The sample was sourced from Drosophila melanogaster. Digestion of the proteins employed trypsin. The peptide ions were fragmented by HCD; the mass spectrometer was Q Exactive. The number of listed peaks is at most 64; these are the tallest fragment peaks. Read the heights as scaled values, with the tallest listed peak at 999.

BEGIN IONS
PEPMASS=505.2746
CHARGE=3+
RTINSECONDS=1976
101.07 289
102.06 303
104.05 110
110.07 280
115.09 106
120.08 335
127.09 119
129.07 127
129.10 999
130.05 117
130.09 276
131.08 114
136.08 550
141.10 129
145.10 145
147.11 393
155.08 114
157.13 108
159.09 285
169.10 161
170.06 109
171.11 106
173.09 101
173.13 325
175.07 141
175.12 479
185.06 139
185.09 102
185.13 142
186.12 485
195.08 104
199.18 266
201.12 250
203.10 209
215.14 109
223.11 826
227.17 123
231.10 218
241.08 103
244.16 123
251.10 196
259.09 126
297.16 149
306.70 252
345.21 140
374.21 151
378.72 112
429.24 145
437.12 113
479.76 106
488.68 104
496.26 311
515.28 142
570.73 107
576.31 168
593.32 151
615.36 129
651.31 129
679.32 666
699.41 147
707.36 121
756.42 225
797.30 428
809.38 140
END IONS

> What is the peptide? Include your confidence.
#1 EEILATTGPEKPTK, probability 0.99

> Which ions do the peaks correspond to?
102.06	a1
129.10	y1-18
130.09	y1-17
147.11	y1
231.10	a2
241.08	b2-18
259.09	b2
345.21	y3
378.72	y7^2
429.24	y8^2
479.76	y9^2
515.28	y10^2
699.41	y6
756.42	y7

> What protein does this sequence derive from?
LD21662p (anon-WO0172774.118, Q9VSW7), residues 333 to 346 (not unique: other genes encoding it, 3).

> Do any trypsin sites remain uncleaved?
It has none.